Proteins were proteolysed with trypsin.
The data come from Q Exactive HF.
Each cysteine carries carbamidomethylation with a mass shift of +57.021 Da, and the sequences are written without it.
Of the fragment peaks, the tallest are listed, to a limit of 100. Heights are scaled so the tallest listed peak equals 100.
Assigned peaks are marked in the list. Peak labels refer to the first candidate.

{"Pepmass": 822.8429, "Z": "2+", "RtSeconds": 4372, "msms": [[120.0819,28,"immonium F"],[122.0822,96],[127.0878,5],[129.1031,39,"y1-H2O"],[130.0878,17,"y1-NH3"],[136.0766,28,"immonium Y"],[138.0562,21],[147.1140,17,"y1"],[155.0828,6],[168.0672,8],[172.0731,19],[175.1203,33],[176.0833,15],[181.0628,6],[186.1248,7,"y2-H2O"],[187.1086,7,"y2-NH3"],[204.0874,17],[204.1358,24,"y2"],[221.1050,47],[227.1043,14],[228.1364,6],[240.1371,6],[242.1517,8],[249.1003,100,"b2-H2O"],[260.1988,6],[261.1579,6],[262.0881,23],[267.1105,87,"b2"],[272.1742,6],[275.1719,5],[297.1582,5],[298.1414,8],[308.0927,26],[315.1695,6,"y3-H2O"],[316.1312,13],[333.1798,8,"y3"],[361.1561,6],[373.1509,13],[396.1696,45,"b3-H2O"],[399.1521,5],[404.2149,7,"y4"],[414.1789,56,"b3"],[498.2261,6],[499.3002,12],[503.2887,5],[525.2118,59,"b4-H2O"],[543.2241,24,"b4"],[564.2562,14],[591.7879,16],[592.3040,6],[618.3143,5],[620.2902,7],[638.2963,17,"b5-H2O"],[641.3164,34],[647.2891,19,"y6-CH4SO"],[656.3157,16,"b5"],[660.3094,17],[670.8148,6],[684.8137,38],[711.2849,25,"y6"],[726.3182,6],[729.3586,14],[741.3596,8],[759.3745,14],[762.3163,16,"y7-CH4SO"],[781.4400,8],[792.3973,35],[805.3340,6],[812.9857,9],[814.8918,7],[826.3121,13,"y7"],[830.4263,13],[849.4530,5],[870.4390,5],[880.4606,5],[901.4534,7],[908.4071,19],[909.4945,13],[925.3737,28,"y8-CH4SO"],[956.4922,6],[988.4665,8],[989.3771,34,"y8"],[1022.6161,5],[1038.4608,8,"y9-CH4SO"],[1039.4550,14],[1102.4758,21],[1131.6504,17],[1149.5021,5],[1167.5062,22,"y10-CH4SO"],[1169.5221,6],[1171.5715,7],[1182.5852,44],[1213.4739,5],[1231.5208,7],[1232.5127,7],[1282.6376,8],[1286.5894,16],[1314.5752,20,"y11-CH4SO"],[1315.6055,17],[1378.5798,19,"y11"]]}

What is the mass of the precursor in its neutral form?
Computed: 1643.671 Da. Method: (m/z − 1.00728) × 2.

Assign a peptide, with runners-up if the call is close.
EHFEIYDM(ox)CAEGK - 0.99
Likely co-fragmented peptide: DPADVTIQSSAVPGPEAAVANEGNR/3 at m/z 822.41, with 175.12 [y1]; 399.15 [b4]; 498.23 [b5]; 660.31 [y6]; 901.45 [y9]